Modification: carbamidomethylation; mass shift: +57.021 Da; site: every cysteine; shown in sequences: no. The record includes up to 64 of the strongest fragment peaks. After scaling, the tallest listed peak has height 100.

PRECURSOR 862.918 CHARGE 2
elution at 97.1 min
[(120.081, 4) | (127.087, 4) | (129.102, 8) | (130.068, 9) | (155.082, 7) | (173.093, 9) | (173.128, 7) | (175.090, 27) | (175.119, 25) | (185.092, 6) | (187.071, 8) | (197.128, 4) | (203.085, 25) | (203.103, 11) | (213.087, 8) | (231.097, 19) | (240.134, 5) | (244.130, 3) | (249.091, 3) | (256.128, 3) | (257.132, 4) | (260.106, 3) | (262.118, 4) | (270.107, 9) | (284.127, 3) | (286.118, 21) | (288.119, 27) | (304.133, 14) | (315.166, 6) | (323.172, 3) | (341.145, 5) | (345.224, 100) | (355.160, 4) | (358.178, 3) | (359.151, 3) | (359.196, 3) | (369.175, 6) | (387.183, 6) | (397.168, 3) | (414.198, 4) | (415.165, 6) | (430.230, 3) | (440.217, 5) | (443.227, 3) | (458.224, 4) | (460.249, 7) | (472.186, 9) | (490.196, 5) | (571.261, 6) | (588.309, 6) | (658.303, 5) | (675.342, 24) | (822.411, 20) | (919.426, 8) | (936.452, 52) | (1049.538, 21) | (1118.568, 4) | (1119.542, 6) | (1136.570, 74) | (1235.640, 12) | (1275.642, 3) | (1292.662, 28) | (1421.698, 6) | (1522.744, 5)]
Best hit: MATEGVSINFSQDGIR
Certainty: 0.99
PTMs: none | Molecular formula: C72H117N21O26S | Calculated monoisotopic mass: 1723.8199 Da | Explained intensity: 84% | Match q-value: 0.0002 | Species: Proteus mirabilis | Measured neutral mass: 1723.821 Da | Termini: one end was not made by the enzyme | Residues the ladder does not order: M1-A2, G14-I15
Fragment matches:
[(120.081, 4) = imm(F) | (127.087, 4) = unassigned | (129.102, 8) = unassigned | (130.068, 9) = unassigned | (155.082, 7) = int AT-H2O | (173.093, 9) = int AT | (173.128, 7) = unassigned | (175.090, 27) = a2 | (175.119, 25) = y1 | (185.092, 6) = unassigned | (187.071, 8) = int EG | (197.128, 4) = unassigned | (203.085, 25) = b2 | (203.103, 11) = int TE-CO | (213.087, 8) = int TE-H2O | (231.097, 19) = int TE | (240.134, 5) = unassigned | (244.130, 3) = int GVS | (249.091, 3) = unassigned | (256.128, 3) = unassigned | (257.132, 4) = unassigned | (260.106, 3) = unassigned | (262.118, 4) = int NF | (270.107, 9) = int TEG-H2O | (284.127, 3) = unassigned | (286.118, 21) = b3-H2O | (288.119, 27) = int TEG | (304.133, 14) = b3 | (315.166, 6) = int SIN | (323.172, 3) = unassigned | (341.145, 5) = unassigned | (345.224, 100) = y3 | (355.160, 4) = unassigned | (358.178, 3) = unassigned | (359.151, 3) = unassigned | (359.196, 3) = unassigned | (369.175, 6) = unassigned | (387.183, 6) = unassigned | (397.168, 3) = unassigned | (414.198, 4) = int QDGI | (415.165, 6) = b4-H2O | (430.230, 3) = unassigned | (440.217, 5) = unassigned | (443.227, 3) = y4-NH3 | (458.224, 4) = unassigned | (460.249, 7) = y4 | (472.186, 9) = b5-H2O | (490.196, 5) = b5 | (571.261, 6) = unassigned | (588.309, 6) = y5 | (658.303, 5) = unassigned | (675.342, 24) = y6 | (822.411, 20) = y7 | (919.426, 8) = y8-NH3 | (936.452, 52) = y8 | (1049.538, 21) = y9 | (1118.568, 4) = y10-H2O | (1119.542, 6) = y10-NH3 | (1136.570, 74) = y10 | (1235.640, 12) = y11 | (1275.642, 3) = y12-NH3 | (1292.662, 28) = y12 | (1421.698, 6) = y13 | (1522.744, 5) = y14]

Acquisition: Organisms in this study: Candida albicans and Proteus mirabilis HI4320. Enzyme: trypsin. Data were collected on Q Exactive HF.